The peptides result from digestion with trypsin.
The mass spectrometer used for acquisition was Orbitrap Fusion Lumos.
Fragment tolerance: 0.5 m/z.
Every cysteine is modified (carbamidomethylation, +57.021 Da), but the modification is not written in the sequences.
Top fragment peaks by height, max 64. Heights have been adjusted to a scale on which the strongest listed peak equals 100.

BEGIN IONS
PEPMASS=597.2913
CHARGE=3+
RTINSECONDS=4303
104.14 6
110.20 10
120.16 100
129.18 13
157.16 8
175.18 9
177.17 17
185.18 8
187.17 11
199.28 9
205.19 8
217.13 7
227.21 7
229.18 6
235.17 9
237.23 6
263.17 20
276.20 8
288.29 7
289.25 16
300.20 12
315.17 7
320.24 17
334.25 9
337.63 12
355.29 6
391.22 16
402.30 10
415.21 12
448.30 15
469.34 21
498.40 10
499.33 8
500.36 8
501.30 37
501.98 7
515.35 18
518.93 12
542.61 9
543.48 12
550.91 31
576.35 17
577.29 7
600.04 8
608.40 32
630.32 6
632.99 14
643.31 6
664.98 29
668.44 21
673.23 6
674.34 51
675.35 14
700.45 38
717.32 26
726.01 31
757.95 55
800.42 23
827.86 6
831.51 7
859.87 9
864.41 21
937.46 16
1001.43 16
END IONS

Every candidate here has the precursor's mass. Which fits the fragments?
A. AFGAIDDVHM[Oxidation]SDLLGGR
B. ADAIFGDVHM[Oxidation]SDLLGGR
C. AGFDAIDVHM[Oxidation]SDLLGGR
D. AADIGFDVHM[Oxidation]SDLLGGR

Candidate C.

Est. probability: 99%
What each peak is: 120.16 Imm-F; 757.95 y14²⁺; 700.45 y13²⁺; 501.30 y9²⁺; 608.40 y11²⁺; 550.91 y10²⁺; 664.98 y12²⁺; 717.32 y7; 864.41 y8; 515.35 y5; 391.22 b4; 289.25 y3; 1001.43 y9; 129.18 b2; 402.30 y4; 110.20 Imm-H; 498.40 y5-NH3; 859.87 y16²⁺; 175.18 y1; 276.20 b3; 157.16 y1-H2O; 831.51 y15²⁺; 630.32 y6